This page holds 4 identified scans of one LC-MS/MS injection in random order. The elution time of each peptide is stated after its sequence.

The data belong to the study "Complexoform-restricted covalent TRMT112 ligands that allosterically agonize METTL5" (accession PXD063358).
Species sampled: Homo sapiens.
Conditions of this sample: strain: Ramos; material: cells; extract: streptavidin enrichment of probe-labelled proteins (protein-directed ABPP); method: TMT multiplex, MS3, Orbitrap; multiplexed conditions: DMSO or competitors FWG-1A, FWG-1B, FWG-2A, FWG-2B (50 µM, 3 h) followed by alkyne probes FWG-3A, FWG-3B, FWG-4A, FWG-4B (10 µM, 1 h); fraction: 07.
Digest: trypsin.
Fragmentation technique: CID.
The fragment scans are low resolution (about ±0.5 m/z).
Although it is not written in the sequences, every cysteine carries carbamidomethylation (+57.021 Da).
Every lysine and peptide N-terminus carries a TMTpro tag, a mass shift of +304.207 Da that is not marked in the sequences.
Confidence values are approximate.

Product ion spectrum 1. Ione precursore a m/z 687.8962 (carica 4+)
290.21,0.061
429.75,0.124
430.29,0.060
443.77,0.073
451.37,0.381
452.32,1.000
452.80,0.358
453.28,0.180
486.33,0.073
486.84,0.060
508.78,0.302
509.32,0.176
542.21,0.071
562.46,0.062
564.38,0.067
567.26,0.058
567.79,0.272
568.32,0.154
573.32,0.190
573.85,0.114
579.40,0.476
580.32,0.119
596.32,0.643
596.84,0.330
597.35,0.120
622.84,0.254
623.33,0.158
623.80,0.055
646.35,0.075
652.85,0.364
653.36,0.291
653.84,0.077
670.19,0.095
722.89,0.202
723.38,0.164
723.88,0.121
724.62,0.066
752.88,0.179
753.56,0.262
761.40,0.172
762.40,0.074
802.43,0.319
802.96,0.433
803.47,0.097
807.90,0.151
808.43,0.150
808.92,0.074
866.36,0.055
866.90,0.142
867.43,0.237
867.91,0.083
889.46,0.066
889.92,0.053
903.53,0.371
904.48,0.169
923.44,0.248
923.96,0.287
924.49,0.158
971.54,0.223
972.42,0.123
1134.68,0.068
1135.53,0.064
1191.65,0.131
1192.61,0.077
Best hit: EIVDPLYGIAEVEIPNIQK (confidence 0.99)
Assignments:
ion	m/z
y2++	290.21
b5++	429.75
y1+	451.37
y5++	452.32
y6++	508.78
b7++	567.79
y7++	573.32
y2+	579.40
y2+ isotope	580.32
b8++	596.32
y8++	622.84
b3+	646.35
b9++	652.85
y10++	722.89
b11++	752.88
b4+	761.40
b4+ isotope	762.40
b12++	802.43
y12++	807.90
b13++	867.43
y13++	889.46
y5+	903.53
y5+ isotope	904.48
b14++	923.96
b6+	971.54
b6+ isotope	972.42
b7+	1134.68
b8+	1191.65
b8+ isotope	1192.61
Recorded at 153.1 min

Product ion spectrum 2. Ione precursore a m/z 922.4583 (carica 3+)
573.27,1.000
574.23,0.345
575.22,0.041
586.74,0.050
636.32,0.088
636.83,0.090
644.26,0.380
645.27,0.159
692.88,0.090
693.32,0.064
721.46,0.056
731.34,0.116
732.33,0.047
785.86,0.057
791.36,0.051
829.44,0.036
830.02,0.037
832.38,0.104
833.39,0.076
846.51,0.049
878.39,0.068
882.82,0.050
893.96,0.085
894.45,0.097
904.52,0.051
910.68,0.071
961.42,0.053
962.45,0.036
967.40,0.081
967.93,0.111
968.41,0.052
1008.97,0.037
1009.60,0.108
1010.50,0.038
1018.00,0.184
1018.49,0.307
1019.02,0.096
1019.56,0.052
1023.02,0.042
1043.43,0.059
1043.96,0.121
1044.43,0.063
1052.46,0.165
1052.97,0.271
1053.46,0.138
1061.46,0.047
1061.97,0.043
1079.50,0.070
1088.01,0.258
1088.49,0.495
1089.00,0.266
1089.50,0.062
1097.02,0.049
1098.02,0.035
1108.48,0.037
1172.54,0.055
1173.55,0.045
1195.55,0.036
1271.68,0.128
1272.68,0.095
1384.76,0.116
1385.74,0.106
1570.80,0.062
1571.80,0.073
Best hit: DLALEYYVLGESFETSAPWDR (confidence 0.99)
Assignments:
ion	m/z
y4+	573.27
y4+ isotope	574.23
b8++	636.32
y5+	644.26
y5+ isotope	645.27
b9++	692.88
b10++	721.46
y6+	731.34
y6+ isotope	732.33
b11++	785.86
y7+	832.38
b5+	846.51
b13-H2O++	893.96
y8+	961.42
y8+ isotope	962.45
b14++	967.93
b15-H2O++	1008.97
b6+	1009.60
b6+ isotope	1010.50
b15++	1018.49
b16-H2O++	1052.46
b16++	1061.46
b17-H2O++	1088.49
b17++	1097.02
y9+	1108.48
b7+	1172.54
y10+	1195.55
b8+	1271.68
b8+ isotope	1272.68
b9+	1384.76
b9+ isotope	1385.74
b11+	1570.80
b11+ isotope	1571.80
Recorded at 166.2 min

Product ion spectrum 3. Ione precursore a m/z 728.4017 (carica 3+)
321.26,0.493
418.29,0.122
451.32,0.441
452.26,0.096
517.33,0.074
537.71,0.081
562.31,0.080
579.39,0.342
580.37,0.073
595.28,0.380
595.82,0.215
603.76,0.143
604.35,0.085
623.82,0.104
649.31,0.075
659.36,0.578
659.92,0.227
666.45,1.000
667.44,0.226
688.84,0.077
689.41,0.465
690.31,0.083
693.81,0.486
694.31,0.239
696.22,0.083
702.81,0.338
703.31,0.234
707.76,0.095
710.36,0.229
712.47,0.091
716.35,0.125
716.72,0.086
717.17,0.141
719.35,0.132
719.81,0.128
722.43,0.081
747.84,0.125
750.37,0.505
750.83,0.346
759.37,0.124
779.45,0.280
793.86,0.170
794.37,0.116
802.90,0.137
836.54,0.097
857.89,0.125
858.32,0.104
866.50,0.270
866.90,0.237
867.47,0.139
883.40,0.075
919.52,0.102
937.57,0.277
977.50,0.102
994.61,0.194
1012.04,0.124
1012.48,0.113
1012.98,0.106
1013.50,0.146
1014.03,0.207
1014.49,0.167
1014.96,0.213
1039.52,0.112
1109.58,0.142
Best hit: LVGDFTHDQSISQK (confidence 0.99)
Assignments:
ion	m/z
b1+	418.29
y1+	451.32
y1+ isotope	452.26
b2+	517.33
y2+	579.39
y2+ isotope	580.37
b8++	595.28
y8++	623.82
y3-NH3+	649.31
b9++	659.36
y3+	666.45
y3+ isotope	667.44
b4+	689.41
b4+ isotope	690.31
b10++	702.81
parent-H2O+++	722.43
y10++	747.84
b11-H2O++	750.37
b11++	759.37
y4+	779.45
b12++	802.90
b5+	836.54
y5+	866.50
b13++	866.90
y13++	883.40
b6-H2O+	919.52
b6+	937.57
y6+	994.61
y7+	1109.58
Recorded at 60.8 min

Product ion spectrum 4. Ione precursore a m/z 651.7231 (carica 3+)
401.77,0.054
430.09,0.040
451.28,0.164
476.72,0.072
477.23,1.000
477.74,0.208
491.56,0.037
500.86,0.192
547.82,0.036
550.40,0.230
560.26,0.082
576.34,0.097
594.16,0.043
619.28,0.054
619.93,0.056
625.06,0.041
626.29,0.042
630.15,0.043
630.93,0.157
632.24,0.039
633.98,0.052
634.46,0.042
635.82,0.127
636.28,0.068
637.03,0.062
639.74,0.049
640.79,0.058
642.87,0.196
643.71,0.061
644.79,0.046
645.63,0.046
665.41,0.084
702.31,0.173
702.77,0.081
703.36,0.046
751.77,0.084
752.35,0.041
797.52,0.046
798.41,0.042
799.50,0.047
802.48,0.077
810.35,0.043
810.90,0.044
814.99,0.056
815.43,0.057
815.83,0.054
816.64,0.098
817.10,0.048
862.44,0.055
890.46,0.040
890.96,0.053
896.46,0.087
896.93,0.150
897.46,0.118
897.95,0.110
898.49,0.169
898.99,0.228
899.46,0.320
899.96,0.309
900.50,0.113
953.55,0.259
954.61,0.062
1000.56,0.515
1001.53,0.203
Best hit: TKDPTHDVK (confidence 0.99)
Assignments:
ion	m/z
y4++	401.77
y1+	451.28
b3++	477.23
y6++	500.86
y2+	550.40
b5++	576.34
b6-H2O++	635.82
y3+	665.41
b7++	702.31
b8++	751.77
y4+	802.48
b3+	953.55
b3+ isotope	954.61
y6+	1000.56
y6+ isotope	1001.53
Recorded at 21.2 min